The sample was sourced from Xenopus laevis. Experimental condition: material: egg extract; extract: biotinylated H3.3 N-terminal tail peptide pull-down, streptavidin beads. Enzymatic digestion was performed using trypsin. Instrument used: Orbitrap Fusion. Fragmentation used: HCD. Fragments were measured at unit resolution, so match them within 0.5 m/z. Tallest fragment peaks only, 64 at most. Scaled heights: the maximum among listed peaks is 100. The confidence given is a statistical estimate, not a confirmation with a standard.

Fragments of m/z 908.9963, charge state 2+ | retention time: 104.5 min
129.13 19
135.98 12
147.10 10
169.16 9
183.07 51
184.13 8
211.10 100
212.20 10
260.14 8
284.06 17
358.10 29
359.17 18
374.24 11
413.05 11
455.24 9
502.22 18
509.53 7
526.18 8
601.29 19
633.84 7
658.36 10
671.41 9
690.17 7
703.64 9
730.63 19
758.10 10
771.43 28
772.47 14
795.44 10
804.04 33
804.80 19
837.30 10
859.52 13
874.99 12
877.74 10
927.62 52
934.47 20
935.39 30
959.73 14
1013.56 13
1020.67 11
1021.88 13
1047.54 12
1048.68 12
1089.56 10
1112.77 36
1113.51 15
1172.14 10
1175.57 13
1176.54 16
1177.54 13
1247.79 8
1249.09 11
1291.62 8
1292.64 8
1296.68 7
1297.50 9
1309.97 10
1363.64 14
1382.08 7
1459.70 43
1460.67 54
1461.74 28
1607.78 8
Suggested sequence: PLFPADELYGIVGANLK
Posterior probability: 99%
Alternative assignments: none in contention
Elemental formula: C86H133N19O24
Theoretical neutral mass: 1815.9771 Da
Bond coverage: 13 of 16
Marked peaks: y1+ 147.10; y2+ 260.14; y3+ 374.24; y5+ 502.22; y6+ 601.29; y8+ 771.43; y9+ 934.47; y10+ 1047.54; y11+ 1176.54; y12+ 1291.62; y14+ 1459.70; y15++ 804.04; b2+ 211.10; b3+ 358.10; b4+ 455.24; b5+ 526.18; y1-H2O+ 129.13; a2+ 183.07; immonium Y 135.98; y8+ isotope 772.47; y11+ isotope 1177.54; y12+ isotope 1292.64